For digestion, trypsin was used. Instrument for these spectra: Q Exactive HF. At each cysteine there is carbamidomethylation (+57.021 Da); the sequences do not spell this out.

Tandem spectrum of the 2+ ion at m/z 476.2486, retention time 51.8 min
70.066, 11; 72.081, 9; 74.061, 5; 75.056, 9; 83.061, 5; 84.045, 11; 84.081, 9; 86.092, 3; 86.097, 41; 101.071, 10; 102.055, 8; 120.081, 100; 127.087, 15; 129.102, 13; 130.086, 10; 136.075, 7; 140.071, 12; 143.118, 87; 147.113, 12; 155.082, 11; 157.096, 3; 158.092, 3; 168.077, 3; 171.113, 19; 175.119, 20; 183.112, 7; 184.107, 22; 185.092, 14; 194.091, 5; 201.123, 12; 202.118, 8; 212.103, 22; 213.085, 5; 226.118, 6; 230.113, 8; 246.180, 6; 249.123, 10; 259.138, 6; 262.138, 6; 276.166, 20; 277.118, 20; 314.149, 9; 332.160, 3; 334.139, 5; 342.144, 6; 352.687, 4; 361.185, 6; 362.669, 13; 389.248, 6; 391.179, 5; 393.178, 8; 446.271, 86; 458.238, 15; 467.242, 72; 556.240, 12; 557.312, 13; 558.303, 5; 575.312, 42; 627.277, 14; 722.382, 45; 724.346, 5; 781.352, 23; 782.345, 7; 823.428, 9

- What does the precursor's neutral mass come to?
  950.483 Da = 2 × (m/z − 1.00728).

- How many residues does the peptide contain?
  Residue count: 8.

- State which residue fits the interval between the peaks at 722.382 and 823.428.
  With a residue mass of 101.048, threonine (T) matches the gap of 101.046.

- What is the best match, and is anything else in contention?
  QTFEGLTR
Match probability: 99%

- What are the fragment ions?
  74.061 (T immonium), 84.045 (E-H2O immonium), 86.097 (L/I immonium), 101.071 (a_1), 102.055 (E immonium), 120.081 (F immonium), 158.092 (y_1-NH3), 175.119 (y_1), 202.118 (a_2), 212.103 (b_2-H2O), 213.085 (b_2-NH3), 230.113 (b_2), 249.123 (TF internal), 259.138 (y_2-NH3), 276.166 (y_2), 277.118 (FE internal), 334.139 (FEG internal), 352.687 (y_6-H2O(2+)), 389.248 (y_3), 446.271 (y_4), 467.242 (precursor-H2O(2+)), 575.312 (y_5), 722.382 (y_6), 823.428 (y_7)
Looks chimeric with: GIGPAYMDK, charge 2, m/z 476.23; its peaks: 147.113 (y_1), 171.113 (b_2), 262.138 (y_2), 393.178 (y_3), 556.240 (y_4), 627.277 (y_5), 781.352 (y_7)